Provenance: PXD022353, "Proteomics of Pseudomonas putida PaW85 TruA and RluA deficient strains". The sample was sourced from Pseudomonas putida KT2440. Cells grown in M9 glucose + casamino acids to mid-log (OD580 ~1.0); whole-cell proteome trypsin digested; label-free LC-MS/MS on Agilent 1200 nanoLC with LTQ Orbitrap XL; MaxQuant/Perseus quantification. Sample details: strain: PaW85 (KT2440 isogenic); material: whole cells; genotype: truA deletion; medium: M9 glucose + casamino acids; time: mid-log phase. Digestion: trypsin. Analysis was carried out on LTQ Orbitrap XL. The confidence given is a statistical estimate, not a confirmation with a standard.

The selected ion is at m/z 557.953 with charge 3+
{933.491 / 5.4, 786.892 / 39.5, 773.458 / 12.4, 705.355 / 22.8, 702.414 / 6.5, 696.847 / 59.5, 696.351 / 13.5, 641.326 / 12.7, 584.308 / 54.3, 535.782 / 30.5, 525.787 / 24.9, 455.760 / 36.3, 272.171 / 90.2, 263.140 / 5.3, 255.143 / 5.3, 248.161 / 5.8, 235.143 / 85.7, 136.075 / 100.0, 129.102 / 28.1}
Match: VYQNPHTGERIETK - very high
Share of listed intensity explained: 73%
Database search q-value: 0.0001
Protein match: H-NS family protein MvaT (PP_3765, Q88GF9)
Protein positions: 82-95
Ions assigned:
{933.491 / 5.4 y8, 786.892 / 39.5 y13++, 773.458 / 12.4 ?, 705.355 / 22.8 y12++, 702.414 / 6.5 ?, 696.847 / 59.5 y12-NH3++, 696.351 / 13.5 y12-H2O++, 641.326 / 12.7 y11++, 584.308 / 54.3 y10++, 535.782 / 30.5 y9++, 525.787 / 24.9 ?, 455.760 / 36.3 ?, 272.171 / 90.2 ?, 263.140 / 5.3 b2, 255.143 / 5.3 ?, 248.161 / 5.8 y2, 235.143 / 85.7 a2, 136.075 / 100.0 imm(Y), 129.102 / 28.1 y1-H2O}